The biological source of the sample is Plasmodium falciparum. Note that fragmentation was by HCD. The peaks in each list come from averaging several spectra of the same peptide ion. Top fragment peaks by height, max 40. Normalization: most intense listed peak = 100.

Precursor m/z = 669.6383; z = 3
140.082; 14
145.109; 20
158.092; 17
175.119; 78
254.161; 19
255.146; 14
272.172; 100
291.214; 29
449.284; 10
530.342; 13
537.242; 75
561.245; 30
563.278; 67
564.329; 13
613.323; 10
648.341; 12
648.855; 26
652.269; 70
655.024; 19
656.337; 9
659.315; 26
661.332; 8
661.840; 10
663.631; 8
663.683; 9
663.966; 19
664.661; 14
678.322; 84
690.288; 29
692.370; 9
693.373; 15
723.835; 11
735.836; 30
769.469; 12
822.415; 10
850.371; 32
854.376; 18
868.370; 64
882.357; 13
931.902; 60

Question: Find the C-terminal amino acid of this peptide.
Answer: Residue: arginine (R).

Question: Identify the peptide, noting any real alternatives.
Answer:
* (+144.10)-YNDDTEYK(+144.10)EC(+57.02)EPR (almost certain)

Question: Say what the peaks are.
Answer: whole tag = 145.109, y1-17 = 158.092, y1 = 175.119, y2-18 = 254.161, y2-17 = 255.146, y2 = 272.172, b3 = 537.242, y4 = 561.245, y7^2 = 563.278, b4 = 652.269, b8^2 = 659.315, precursor-18^3 = 663.631, precursor-17^3 = 663.966, y9^2 = 678.322, y5 = 690.288, b9^2 = 723.835, y10^2 = 735.836, y12^2 = 850.371, a6 = 854.376, b11^2 = 868.370, b6 = 882.357

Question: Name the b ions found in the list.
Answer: b3, b4, b6, b8, b9 and b11.

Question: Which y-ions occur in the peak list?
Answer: y1, y2, y4, y5, y7, y9, y10 and y12.

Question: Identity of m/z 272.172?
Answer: m/z 272.172 is labelled y2, which refers to the last 2 residues (PR), charge 1+.